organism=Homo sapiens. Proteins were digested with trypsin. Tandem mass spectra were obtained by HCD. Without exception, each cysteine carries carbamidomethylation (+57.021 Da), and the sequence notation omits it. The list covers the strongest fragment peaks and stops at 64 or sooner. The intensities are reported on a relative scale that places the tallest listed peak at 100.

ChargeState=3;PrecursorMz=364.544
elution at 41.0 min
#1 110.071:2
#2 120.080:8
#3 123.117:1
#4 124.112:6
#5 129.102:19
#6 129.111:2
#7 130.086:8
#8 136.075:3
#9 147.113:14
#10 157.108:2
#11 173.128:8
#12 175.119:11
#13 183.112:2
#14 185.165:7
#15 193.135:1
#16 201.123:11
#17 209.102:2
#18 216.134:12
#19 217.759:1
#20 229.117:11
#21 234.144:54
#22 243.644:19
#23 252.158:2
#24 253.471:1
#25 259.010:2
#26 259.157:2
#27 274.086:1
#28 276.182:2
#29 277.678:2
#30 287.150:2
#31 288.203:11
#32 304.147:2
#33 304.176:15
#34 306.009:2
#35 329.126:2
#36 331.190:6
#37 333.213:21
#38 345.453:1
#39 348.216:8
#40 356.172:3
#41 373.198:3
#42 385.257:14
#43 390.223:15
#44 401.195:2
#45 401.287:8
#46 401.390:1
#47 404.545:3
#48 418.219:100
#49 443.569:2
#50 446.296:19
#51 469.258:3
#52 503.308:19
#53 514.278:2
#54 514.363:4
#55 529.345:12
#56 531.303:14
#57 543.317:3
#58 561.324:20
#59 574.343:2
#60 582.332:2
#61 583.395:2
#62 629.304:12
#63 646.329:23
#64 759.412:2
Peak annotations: Imm-F (120.080) | y1-H2O (129.102) | a1 (129.111) | y1-NH3 (130.086) | y1 (147.113) | ID-CO internal (201.123) | y2-H2O (216.134) | ID internal (229.117) | y2 (234.144) | a2 (276.182) | b2-NH3 (287.150) | b2 (304.176) | y3 (333.213) | a3 (390.223) | b3-NH3 (401.195) | b3 (418.219) | y4 (446.296) | a4 (503.308) | b4-NH3 (514.278) | b4 (531.303) | y5-H2O (543.317) | y5 (561.324) | b5-NH3 (629.304) | b5 (646.329) | b6 (759.412)
First choice: RFNIDLVSK
Estimated probability: 99%
Alternative assignments: none close
Molecular formula: C49H82N14O14 | Bonds covered: 7 of 8 | Residues the ladder does not order: R1-F2